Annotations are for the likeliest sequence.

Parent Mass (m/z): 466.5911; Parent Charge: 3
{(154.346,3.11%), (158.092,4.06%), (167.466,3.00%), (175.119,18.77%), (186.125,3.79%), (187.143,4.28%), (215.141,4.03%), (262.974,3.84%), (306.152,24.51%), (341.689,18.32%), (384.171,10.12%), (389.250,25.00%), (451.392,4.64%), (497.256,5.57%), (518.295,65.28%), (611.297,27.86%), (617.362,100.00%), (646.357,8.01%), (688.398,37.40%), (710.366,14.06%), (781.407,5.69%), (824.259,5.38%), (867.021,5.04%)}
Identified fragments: 175.119 y1 +R, 389.250 y3 +TL, 518.295 y4 +E, 617.362 y5 +V, 688.398 y6 +A, 384.171 b3 +VM[Oxidation]H, 497.256 b4 +I, 611.297 b5 +N, 306.152 b5++, 710.366 b6 +V, 781.407 b7 +A, 158.092 y1-NH3, 186.125 y3-H2O++, 187.143 int(TL-CO), 215.141 int(TL)
Candidate: VM[Oxidation]HINVAVETLR
Confidence: high
PTMs: oxidation on M2
Formula: C60H104N18O18S
Explained intensity: 87%
Cleavages seen: 8 of 11
Protein's organism: Homo sapiens
Order not shown by the fragments: V1-H3, T10-L11

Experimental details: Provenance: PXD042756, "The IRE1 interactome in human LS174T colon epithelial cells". Organism: Homo sapiens. Conditions of this sample: strain: LS174T; material: colon epithelial cell line. Digestion enzyme: trypsin. Instrument | Q Exactive. Note that fragments of known charge are reported as if singly charged.